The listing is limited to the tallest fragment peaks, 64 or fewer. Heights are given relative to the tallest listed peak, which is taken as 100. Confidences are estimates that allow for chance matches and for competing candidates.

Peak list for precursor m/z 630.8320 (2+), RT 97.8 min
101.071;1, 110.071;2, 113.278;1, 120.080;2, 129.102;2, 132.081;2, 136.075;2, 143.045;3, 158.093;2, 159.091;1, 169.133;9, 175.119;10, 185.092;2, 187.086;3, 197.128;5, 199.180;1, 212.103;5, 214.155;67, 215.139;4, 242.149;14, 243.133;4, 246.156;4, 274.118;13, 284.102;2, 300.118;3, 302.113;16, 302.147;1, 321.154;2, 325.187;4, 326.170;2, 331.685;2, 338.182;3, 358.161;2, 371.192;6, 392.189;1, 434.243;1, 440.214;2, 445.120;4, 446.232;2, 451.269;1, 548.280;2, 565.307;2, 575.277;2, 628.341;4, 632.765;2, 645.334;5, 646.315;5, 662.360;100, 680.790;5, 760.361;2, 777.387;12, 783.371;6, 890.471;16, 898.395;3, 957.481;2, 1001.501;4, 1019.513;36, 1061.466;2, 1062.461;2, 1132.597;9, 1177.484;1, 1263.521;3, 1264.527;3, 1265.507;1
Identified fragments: no ion series assigned
Top candidate: no peptide assigned
Observed mass: 1259.649 Da

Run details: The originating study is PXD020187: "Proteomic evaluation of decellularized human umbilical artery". This sample is of Homo sapiens origin. Sample details: material: umbilical artery; treatment: native (not decellularized). Protease: trypsin. Fragmentation: HCD; instrument: LTQ.